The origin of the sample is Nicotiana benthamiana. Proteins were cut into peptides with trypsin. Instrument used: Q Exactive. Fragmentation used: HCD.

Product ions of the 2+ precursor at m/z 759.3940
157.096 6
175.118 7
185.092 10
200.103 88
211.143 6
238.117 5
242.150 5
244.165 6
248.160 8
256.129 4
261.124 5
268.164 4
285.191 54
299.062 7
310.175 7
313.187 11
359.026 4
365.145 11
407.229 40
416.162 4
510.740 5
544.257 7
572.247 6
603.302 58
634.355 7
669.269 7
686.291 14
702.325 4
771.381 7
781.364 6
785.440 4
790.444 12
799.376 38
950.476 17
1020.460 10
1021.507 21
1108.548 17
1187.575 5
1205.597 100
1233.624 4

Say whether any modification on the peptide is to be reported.
Yes, the following: carbamidomethylation on C8.

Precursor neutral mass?
From (m/z − 1.00728) × 2 we get 1516.773 Da.

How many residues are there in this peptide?
Its length is 15 residues.

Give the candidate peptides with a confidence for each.
AAGLPSAC[Carbamidomethyl]GVNIPYK - 99%

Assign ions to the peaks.
y2+ 310.175 | y3+ 407.229 | y5+ 634.355 | y7+ 790.444 | y8+ 950.476 | y9+ 1021.507 | y10+ 1108.548 | y11+ 1205.597 | y11++ 603.302 | b3+ 200.103 | b4+ 313.187 | y11-H2O+ 1187.575 | a4+ 285.191 | internal-GV 157.096 | internal-PS 185.092 | internal-LP 211.143 | internal-PSA-H2O 238.117 | internal-AGL 242.150 | internal-PSA 256.129 | internal-PY 261.124 | internal-GLP 268.164 | internal-PSAC[Carbamidomethyl] 416.162 | internal-PSAC[Carbamidomethyl]GV 572.247

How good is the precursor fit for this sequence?
The mass error is +1.7 ppm, as the calculated m/z is 759.3927.

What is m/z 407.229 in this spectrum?
The ion y3+ gives the peak at m/z 407.229; it corresponds to the last 3 residues (PYK), charge 1+.

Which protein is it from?
Non-specific lipid-transfer protein (LOC104216445, A0A1U7VQZ7, Nicotiana sylvestris), residues 89 to 103 (not unique: other genes encoding it, 4).

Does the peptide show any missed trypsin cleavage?
No, none.